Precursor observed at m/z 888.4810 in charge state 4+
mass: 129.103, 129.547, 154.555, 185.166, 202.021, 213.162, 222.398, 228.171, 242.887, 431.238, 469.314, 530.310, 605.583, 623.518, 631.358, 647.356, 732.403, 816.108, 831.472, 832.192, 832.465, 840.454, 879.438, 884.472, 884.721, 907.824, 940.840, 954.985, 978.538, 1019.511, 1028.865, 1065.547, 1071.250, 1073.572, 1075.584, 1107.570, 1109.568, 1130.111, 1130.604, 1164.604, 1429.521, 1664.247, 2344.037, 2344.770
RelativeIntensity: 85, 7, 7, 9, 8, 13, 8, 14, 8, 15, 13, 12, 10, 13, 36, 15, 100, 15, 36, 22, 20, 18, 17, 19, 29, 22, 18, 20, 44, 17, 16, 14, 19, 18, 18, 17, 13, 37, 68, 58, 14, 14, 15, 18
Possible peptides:
1. VKLQGKEVGVYEALKDDSWLKGEFVTTVQQR, probability 0.90
Theoretical neutral mass: 3549.8831 Da
Mass error: +3.3 ppm
Matched intensity: 50%
Protein: Malate dehydrogenase, cytoplasmic (MDH1, P40925)
Position in protein: 200-230
Organism: Homo sapiens
Precursor neutral mass: 3549.895 Da
Order taken from the database: V1-K2, L3-Q4, G5-A13, L14-K15, D16-W19, Q29-R31
Fragment matches: b(2) at 228.171 | y(3) at 431.238 | b(4) at 469.314 | y(4) at 530.310 | y(5) at 631.358 | y(6) at 732.403 | y(7) at 831.472 | y(16)++ at 954.985 | y(8) at 978.538 | b(19)++ at 1073.572 | y(18)++ at 1075.584 | y(9) at 1107.570 | b(20)++ at 1130.111 | b(20)++ isotope at 1130.604 | y(10) at 1164.604

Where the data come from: The sample was obtained from Homo sapiens. The digest was prepared with trypsin. Dissociation method: HCD.